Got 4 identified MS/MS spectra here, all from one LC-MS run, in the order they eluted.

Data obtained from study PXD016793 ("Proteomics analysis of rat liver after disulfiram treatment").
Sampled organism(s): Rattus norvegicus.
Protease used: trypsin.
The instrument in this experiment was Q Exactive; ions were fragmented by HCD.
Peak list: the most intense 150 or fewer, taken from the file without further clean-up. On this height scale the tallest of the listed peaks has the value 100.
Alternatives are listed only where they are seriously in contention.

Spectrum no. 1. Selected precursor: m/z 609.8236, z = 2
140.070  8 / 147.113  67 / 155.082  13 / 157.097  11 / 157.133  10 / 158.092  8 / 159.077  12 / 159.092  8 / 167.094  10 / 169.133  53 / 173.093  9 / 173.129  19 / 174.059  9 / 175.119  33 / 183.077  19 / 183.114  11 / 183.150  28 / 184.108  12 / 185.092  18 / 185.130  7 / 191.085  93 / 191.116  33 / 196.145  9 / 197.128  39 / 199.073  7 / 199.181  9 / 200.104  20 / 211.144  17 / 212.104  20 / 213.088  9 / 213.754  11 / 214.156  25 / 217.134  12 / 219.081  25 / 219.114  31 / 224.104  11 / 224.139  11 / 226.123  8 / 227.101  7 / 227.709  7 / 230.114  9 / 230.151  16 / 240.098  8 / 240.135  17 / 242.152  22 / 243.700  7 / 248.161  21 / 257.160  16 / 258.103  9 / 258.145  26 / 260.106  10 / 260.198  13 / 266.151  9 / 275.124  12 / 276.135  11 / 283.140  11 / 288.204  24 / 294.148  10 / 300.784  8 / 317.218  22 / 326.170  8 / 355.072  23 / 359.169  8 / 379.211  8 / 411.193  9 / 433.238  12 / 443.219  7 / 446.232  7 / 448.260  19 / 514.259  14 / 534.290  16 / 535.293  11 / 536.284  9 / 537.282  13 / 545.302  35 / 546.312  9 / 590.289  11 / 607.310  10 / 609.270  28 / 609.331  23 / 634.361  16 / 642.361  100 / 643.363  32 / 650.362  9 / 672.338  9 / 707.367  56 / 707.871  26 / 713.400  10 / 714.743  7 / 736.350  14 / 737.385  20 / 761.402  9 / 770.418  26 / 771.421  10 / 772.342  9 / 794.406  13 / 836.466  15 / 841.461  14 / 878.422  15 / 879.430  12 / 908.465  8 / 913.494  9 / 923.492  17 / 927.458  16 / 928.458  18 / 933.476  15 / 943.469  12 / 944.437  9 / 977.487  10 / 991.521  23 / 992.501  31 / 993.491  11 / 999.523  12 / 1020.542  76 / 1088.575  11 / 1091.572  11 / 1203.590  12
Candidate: FAGTAGAPPPGFK picked at isotope +1
Confidence: 90%
Competing matches: none
Peak labels:
y1: 147.113
a2: 191.116
b2: 219.114
b3: 276.135
b4-H2O: 359.169
y4: 448.260
y5: 545.302
y6: 642.361
y6 isotope: 643.363
y7: 713.400
y8: 770.418
y8 isotope: 771.421
y9: 841.461
y11: 999.523

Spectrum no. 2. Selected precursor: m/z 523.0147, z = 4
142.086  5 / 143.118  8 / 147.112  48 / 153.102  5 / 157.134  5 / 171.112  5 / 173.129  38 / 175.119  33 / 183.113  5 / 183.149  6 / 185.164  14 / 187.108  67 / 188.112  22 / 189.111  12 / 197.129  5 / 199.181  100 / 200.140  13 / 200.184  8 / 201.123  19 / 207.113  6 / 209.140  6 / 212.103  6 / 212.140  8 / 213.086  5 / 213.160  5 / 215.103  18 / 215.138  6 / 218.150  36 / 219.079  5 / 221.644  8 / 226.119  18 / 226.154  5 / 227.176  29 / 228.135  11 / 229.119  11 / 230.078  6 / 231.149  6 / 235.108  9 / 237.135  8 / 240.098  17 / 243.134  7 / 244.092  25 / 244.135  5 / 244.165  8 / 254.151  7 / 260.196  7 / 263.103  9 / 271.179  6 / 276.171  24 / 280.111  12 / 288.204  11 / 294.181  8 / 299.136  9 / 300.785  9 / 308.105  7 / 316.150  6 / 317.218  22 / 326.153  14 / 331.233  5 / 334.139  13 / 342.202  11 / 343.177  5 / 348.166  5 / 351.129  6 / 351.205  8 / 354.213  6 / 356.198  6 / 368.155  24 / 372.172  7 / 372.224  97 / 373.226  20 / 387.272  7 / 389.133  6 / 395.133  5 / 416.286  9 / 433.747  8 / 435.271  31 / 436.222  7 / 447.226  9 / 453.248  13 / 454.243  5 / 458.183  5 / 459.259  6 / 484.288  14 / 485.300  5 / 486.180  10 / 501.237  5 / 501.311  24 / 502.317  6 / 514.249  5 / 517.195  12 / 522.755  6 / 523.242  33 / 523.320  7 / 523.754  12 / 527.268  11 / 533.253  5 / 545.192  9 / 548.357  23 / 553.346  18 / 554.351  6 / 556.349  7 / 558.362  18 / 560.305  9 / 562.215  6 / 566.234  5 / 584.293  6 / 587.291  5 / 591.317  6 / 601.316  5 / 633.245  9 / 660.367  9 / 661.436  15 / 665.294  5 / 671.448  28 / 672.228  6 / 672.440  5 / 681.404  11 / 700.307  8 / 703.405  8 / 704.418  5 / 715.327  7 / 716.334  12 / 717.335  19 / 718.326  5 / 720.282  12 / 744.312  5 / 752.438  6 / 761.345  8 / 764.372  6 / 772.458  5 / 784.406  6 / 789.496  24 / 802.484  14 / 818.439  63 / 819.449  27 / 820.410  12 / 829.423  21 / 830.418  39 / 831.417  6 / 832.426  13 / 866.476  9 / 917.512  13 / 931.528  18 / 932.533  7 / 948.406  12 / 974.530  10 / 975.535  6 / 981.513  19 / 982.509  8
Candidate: FKPPMC(+57.02)FSLDNAQHVVAK
Confidence: 99%
Competing matches: none
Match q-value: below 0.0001
Peak labels:
y1: 147.112
y2-H2O: 200.140
y2-NH3: 201.123
y2: 218.150
b2: 276.171
y3: 317.218
b3-NH3: 356.198
b6-H2O²⁺: 372.172
y4: 416.286
y8²⁺: 433.747
b4-NH3: 453.248
y5: 553.346
y5 isotope: 554.351
b5-NH3: 584.293
y11²⁺: 591.317
b5: 601.316
y6: 681.404
b6-NH3: 744.312
y7: 752.438
b6: 761.345
y8: 866.476
y9: 981.513
y9 isotope: 982.509

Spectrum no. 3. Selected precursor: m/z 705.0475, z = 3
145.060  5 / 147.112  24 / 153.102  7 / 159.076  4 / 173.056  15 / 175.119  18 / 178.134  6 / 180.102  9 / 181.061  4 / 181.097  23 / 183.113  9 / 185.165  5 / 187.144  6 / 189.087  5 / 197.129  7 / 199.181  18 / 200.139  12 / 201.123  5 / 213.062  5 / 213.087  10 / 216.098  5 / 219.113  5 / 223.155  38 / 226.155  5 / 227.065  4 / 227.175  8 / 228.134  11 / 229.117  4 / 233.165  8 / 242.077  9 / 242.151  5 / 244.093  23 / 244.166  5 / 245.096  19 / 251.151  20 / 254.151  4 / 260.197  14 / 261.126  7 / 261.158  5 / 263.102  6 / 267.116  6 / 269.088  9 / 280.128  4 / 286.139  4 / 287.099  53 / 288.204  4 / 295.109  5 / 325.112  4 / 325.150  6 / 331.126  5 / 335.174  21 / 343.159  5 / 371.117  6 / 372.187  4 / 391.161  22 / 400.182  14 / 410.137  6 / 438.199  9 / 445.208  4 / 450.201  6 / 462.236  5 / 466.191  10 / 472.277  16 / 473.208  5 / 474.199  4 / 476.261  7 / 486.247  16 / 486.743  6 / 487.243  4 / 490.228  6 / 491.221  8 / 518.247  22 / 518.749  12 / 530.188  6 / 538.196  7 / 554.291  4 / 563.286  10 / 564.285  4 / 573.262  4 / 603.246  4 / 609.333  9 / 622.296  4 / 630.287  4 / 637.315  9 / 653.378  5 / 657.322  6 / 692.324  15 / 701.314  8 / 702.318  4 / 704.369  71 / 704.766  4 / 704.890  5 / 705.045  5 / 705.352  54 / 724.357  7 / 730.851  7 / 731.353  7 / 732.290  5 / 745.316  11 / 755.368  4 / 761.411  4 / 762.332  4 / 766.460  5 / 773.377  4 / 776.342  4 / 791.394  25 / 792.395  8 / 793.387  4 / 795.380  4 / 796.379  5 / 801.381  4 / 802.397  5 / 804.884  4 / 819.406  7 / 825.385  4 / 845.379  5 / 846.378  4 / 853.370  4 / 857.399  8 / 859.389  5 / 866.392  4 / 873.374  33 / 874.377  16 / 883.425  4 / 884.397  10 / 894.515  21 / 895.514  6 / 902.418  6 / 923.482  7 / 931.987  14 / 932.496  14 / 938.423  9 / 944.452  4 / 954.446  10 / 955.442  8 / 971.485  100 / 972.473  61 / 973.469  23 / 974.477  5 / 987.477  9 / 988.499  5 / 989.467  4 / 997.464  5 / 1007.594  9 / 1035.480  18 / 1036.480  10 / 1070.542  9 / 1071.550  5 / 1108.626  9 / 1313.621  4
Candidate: HIFLGQGDHTLGALVEHLR
Confidence: 90%
Competing matches: none
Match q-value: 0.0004
Protein's organism: Rattus norvegicus
Peak labels:
y1: 175.119
a2: 223.155
b2: 251.151
y2: 288.204
y5: 653.378
parent³⁺: 705.045
y6: 766.460
y8: 894.515
y8 isotope: 895.514
y17-NH3²⁺: 923.482
y17²⁺: 931.987
y17²⁺ isotope: 932.496
b9-H2O: 987.477
y9: 1007.594
y10: 1108.626

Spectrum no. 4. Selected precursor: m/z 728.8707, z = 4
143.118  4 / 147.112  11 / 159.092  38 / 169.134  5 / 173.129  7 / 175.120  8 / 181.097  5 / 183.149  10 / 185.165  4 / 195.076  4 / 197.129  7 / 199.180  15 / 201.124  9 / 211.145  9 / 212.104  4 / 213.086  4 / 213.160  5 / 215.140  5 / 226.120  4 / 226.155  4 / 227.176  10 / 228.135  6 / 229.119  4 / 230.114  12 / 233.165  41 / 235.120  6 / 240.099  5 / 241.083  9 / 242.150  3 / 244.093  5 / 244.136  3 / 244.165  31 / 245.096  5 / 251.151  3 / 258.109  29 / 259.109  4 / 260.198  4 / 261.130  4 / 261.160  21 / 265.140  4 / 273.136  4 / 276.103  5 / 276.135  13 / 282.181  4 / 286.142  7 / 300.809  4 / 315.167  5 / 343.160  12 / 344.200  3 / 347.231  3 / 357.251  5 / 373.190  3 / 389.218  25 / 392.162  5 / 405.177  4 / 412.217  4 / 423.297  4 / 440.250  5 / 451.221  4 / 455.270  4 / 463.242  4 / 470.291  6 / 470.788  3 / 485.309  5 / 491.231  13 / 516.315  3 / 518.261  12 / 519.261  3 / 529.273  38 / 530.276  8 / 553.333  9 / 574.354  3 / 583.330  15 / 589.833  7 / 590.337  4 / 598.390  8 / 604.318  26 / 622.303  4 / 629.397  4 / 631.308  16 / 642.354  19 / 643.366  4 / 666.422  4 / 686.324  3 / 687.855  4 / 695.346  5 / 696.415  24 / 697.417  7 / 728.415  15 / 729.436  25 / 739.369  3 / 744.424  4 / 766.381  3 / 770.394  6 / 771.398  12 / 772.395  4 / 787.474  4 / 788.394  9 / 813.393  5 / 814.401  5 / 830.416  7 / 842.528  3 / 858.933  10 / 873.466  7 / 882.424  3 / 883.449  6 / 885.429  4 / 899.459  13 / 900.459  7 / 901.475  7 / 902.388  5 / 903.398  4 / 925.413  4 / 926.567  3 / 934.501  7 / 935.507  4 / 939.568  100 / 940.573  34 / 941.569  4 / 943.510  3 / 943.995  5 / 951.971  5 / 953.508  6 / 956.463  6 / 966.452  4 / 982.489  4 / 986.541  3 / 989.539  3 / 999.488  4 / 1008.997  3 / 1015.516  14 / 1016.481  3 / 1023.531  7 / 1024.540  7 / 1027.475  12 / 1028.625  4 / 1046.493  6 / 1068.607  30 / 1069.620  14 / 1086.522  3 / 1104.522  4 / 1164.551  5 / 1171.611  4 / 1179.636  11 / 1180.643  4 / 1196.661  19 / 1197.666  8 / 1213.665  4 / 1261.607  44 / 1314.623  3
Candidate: LPASALLGEENKGFYYLM(+15.99)QELPQER
Confidence: 90%
Competing matches: none
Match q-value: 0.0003
Protein's organism: Rattus norvegicus
Peak labels:
y1: 175.120
a2: 183.149
b2: 211.145
y4²⁺: 265.140
b3: 282.181
b5: 440.250
y4: 529.273
y4 isotope: 530.276
b6: 553.333
y5: 642.354
b7: 666.422
y6: 771.398
y6 isotope: 772.395
y7-NH3: 882.424
y7: 899.459
y7 isotope: 900.459
y8-CH4SO: 982.489
y8: 1046.493
Apparently also in the isolation window: LFQEPLMLQIPK, 2+, precursor 728.92. Ions: y1 147.112, y2 244.165, b2 261.160, y3 357.251, b3 389.218, y4 485.309, b4 518.261, y5 598.390, y6 729.436, y8 939.568, y9 1068.607, b10 1213.665